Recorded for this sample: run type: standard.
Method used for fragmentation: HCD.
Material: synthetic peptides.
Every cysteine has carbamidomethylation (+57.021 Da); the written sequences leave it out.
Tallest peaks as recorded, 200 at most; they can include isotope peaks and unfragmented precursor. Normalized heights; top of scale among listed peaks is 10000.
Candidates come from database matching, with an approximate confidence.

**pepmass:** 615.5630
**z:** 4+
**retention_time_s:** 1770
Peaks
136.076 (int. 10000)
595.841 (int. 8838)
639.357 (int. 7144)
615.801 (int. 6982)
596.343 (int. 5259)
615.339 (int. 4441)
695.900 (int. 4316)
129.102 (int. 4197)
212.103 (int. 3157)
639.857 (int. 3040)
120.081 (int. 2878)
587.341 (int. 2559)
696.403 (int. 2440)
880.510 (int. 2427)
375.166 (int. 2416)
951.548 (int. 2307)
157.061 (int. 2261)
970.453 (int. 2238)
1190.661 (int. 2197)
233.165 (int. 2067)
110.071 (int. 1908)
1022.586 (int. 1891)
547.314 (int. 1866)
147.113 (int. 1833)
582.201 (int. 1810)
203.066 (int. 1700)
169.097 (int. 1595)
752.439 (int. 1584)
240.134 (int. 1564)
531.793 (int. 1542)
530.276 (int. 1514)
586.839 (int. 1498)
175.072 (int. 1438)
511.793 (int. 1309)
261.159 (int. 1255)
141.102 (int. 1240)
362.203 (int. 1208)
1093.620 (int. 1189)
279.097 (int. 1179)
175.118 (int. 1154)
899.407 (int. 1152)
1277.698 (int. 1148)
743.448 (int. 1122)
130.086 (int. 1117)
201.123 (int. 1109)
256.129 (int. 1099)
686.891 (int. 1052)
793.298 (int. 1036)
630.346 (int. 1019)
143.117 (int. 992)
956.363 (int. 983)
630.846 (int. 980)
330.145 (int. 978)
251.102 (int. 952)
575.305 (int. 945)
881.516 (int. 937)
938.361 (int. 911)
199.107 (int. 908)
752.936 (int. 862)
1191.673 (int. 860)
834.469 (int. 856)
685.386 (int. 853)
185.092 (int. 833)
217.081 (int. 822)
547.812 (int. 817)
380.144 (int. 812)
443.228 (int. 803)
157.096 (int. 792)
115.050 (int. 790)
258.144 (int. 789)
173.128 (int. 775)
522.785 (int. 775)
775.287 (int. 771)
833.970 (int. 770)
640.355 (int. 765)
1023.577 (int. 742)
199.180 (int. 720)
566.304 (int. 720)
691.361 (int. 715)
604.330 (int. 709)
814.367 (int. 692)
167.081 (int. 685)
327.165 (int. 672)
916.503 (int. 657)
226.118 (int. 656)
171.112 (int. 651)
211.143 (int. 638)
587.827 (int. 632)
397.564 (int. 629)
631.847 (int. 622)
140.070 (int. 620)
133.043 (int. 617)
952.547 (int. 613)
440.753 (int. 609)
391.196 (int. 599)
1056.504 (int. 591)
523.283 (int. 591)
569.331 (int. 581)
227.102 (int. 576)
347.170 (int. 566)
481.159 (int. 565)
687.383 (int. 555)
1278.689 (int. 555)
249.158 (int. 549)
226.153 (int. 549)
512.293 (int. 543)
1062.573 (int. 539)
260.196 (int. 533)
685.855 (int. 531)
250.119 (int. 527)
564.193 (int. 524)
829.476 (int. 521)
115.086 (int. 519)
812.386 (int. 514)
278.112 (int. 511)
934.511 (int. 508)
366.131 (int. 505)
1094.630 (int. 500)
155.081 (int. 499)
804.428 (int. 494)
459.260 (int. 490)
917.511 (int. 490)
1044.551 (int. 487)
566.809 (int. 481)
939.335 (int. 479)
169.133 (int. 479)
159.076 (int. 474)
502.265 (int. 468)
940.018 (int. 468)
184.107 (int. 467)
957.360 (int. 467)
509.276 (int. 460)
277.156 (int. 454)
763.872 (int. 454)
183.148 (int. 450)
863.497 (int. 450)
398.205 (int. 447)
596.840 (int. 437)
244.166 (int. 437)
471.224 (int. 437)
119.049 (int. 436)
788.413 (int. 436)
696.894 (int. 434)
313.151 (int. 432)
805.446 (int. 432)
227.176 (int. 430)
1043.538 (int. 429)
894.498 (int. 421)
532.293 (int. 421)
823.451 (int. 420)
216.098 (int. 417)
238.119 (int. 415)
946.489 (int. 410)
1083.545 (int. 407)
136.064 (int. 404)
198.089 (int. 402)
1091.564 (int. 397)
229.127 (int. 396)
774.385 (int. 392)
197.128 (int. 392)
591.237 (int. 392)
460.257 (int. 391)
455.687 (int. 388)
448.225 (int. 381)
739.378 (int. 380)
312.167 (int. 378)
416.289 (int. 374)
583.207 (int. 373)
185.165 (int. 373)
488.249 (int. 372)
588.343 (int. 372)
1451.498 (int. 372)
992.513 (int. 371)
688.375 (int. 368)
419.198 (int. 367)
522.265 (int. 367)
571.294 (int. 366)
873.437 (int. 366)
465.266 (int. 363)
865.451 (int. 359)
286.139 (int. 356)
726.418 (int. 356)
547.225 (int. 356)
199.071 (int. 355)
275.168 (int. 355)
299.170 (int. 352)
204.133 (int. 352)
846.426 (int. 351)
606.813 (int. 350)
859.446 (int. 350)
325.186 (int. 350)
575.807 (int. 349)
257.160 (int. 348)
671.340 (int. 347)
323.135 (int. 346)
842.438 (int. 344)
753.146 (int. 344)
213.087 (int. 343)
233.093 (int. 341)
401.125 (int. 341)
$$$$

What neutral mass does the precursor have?
2458.223 Da, where the mass equals 4 times (m/z − 1.00728).

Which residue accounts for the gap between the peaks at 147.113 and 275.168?
Gap: 128.055 | Match: glutamine (Q) | Residue mass: 128.059

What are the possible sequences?
1. SDYDTPNYLLSPAAAHRPKSQK	very strong, 99%

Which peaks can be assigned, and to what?
110.071 → imm. H
129.102 → y1-H2O
130.086 → y1-NH3
136.076 → imm. Y
141.102 → PA-CO internal
147.113 → y1
157.096 → SP-CO internal
167.081 → SP-H2O internal
169.097 → PA internal
171.112 → TP-CO internal
173.128 → LS-CO internal
175.072 → a2
184.107 → PN-CO internal
185.092 → SP internal
198.089 → SQ-H2O internal
199.071 → DT-H2O internal
199.107 → TP internal
199.180 → LL-CO internal
201.123 → LS internal
203.066 → b2
212.103 → PN internal
216.098 → SQ internal
217.081 → DT internal
226.153 → PK internal
227.176 → LL internal
238.119 → SPA-H2O internal
240.134 → PAA internal
249.158 → YL-CO internal
250.119 → NY-CO internal
251.102 → DY-CO internal
256.129 → SPA internal
257.160 → y2-H2O
258.144 → y2-NH3
275.168 → y2
277.156 → YL internal
278.112 → NY internal
279.097 → DY internal
313.151 → TPN internal
327.165 → SPAA internal
362.203 → y3
366.131 → b3
375.166 → PNY internal
380.144 → YDT internal
391.196 → NYL internal
397.564 → y11(3+)
440.753 → y7(2+)
481.159 → b4
488.249 → PNYL internal
511.793 → y9(2+)
512.293 → y9(2+) 13C
547.314 → y10(2+)
547.812 → y10(2+) 13C
564.193 → b5-H2O
582.201 → b5
583.207 → b5 13C
586.839 → y11-H2O(2+)
595.841 → y11(2+)
596.343 → y11(2+) 13C
596.840 → y11(2+) 13C2
604.330 → PAAAHR internal
630.346 → y12-H2O(2+)
630.846 → y12-H2O(2+) 13C
639.357 → y12(2+)
639.857 → y12(2+) 13C
640.355 → y12(2+) 13C2
686.891 → y13-H2O(2+)
687.383 → y13-NH3(2+)
695.900 → y13(2+)
696.403 → y13(2+) 13C
726.418 → y6-NH3
743.448 → y6
752.439 → y14(2+)
752.936 → y14(2+) 13C
775.287 → b7-H2O
793.298 → b7
833.970 → y15(2+)
834.469 → y15(2+) 13C
880.510 → y7
881.516 → y7 13C
934.511 → y8-NH3
938.361 → b8-H2O
939.335 → b8-NH3
951.548 → y8
952.547 → y8 13C
956.363 → b8
957.360 → b8 13C
1022.586 → y9
1093.620 → y10
1094.630 → y10 13C
1190.661 → y11
1191.673 → y11 13C
1277.698 → y12

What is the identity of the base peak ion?
The annotation at m/z 136.076 is imm. Y, which stands for the immonium ion of tyrosine.